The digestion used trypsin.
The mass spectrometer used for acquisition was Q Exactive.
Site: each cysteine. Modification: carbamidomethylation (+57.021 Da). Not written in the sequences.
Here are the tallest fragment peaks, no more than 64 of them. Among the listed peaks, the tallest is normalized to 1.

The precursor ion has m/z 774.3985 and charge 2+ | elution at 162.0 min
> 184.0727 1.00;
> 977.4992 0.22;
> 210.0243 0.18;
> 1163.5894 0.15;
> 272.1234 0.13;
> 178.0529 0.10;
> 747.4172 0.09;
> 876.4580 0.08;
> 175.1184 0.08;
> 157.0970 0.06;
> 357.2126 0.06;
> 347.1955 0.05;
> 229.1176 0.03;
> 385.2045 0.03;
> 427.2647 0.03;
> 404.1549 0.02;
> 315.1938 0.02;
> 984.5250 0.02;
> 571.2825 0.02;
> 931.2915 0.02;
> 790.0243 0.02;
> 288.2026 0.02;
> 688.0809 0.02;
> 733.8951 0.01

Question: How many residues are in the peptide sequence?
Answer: 12 amino acid residues.

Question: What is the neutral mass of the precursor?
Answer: In daltons, 1546.782, from (m/z − 1.00728) × 2.

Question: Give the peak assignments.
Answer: [(175.12, "y1"), (288.20, "y2"), (747.42, "y6"), (876.46, "y7"), (977.50, "y8"), (1163.59, "y9"), (157.10, "b1"), (272.12, "b2"), (385.20, "b3"), (571.28, "b4"), (357.21, "a3")]

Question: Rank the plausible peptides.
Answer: [Carbamyl]-LDIWTEMNTLLR (good)

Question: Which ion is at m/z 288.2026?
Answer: m/z 288.2026: y2, the last 2 residues (LR), charge 1+.

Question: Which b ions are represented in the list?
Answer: b1, b2, b3 and b4.